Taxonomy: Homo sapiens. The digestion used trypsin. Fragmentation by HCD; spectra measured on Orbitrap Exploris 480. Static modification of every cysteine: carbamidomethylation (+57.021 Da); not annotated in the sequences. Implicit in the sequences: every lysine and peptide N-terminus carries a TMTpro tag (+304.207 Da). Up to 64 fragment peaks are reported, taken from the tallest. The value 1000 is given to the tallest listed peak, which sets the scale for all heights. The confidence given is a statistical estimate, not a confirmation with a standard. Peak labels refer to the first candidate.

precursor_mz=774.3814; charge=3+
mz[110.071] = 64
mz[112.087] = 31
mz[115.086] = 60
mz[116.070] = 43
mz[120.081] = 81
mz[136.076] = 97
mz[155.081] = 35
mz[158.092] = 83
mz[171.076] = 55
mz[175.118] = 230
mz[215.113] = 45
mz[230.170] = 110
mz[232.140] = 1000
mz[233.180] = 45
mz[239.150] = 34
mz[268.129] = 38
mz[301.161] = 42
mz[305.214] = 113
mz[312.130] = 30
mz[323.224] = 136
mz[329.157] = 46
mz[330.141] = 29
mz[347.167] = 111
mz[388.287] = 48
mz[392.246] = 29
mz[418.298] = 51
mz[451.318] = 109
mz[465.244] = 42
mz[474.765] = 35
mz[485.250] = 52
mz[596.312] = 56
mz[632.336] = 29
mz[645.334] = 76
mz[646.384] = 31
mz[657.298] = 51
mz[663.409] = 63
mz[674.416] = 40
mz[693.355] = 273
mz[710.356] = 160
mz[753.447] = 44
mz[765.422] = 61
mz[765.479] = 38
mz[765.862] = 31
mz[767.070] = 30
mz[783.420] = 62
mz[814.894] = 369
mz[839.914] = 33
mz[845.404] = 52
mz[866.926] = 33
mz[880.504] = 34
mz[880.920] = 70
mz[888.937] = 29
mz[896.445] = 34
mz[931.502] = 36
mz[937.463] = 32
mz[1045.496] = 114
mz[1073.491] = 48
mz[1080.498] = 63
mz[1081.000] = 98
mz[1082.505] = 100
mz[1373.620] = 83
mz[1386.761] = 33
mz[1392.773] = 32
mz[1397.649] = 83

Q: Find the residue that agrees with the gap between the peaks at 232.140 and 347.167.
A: The spacing of 115.027 matches asparagine (N) with deamidation, whose residue mass is 115.027.

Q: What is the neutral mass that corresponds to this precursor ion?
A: Neutral mass: 2320.122 Da; formula: (m/z − 1.00728) × 3.

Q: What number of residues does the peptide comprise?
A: Length: 17 residues.

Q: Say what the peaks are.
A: 175.118 is y1 | 232.140 is y2 | 347.167 is y3 | 632.336 is y6 | 896.445 is y8 | 1373.620 is y12 | 814.894 is y14++ | 465.244 is b1 | 693.355 is b3 | 474.765 is b5++ | 845.404 is b11++ | 880.920 is b12++ | 937.463 is b13++ | 1045.496 is b15++ | 158.092 is y1-NH3 | 215.113 is y2-NH3 | 329.157 is y3-H2O | 330.141 is y3-NH3 | 931.502 is b5-NH3 | 155.081 is int. PG | 112.087 is imm R-NH3 | 136.076 is imm Y | 305.214 is cleaved tag

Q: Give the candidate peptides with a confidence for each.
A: CIDVRPGYCYTALTN[Deamidated]GR
Reliability: confident, 99%

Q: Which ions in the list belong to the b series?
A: b1, b3, b5, b11, b12, b13 and b15.

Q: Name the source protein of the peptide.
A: Fibrillin-1 (FBN1, P35555), residues 328 to 344.